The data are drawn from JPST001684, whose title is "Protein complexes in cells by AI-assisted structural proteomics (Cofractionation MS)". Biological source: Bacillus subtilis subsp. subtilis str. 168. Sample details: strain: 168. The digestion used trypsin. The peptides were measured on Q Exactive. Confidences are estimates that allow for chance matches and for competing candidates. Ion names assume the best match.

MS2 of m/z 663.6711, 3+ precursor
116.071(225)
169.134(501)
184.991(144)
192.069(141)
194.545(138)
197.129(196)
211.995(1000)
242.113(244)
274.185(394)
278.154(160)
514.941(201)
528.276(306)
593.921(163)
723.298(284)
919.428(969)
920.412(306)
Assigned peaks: [(278.15, "y2 +MK"), (723.30, "y6"), (919.43, "y8 +PV"), (528.28, "b5")]
Peptide: TQANILTGTGLPVSNDEMK - 0.60
Observed mass: 1987.991 Da